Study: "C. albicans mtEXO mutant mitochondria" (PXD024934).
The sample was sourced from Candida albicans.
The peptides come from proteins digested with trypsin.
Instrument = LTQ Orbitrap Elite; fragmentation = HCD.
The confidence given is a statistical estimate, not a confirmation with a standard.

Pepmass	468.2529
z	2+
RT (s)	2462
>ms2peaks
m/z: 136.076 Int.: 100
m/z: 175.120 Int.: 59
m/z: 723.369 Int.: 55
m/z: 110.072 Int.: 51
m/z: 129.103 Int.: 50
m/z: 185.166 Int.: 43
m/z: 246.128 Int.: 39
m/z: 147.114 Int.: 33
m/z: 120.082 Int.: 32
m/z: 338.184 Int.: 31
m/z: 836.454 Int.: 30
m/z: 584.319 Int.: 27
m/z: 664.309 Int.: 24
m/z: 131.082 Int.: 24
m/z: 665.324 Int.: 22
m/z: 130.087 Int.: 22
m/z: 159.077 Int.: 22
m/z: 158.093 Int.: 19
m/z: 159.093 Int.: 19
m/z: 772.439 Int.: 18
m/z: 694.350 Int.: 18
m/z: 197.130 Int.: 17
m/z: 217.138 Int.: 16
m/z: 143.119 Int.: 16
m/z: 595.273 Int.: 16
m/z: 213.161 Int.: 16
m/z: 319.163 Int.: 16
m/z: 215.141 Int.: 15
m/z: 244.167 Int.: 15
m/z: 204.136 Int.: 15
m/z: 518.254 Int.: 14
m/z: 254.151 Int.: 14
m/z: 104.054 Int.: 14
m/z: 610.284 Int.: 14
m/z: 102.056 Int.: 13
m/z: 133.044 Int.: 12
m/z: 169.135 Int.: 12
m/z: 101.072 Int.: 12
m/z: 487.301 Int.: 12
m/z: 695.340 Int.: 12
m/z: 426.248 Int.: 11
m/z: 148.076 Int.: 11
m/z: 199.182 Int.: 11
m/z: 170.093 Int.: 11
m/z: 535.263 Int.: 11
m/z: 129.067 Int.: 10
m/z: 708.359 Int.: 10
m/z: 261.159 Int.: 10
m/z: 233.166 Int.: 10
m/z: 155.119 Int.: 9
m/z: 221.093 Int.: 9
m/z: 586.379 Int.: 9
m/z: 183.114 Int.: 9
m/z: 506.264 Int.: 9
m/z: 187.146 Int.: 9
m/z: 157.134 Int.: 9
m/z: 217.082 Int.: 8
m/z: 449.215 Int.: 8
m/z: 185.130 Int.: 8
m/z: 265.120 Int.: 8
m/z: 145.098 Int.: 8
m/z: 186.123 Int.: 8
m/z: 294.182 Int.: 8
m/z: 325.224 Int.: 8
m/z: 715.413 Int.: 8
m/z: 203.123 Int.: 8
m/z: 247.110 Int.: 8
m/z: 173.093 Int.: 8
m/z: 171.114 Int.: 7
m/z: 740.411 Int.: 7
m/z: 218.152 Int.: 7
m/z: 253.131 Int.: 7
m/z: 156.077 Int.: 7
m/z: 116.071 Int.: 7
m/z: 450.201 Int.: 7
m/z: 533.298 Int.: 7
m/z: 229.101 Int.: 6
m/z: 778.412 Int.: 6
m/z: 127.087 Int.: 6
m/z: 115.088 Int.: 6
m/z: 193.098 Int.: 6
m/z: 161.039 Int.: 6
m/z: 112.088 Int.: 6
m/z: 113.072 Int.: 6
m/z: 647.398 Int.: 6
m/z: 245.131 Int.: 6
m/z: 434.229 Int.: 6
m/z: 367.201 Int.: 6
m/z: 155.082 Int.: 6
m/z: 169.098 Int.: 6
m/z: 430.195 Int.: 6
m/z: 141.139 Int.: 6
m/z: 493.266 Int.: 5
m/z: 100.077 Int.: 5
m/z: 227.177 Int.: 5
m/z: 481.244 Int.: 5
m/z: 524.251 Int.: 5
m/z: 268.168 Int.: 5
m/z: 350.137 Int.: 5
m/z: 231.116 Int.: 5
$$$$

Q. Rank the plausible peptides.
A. {"YGEVVNVR": "99%"}

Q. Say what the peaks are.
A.
m/z 102.056: immonium E
m/z 112.088: immonium R-NH3
m/z 136.076: immonium Y
m/z 158.093: y1-NH3
m/z 175.120: y1
m/z 193.098: a2
m/z 221.093: b2
m/z 350.137: b3
m/z 487.301: y4
m/z 586.379: y5
m/z 715.413: y6
m/z 772.439: y7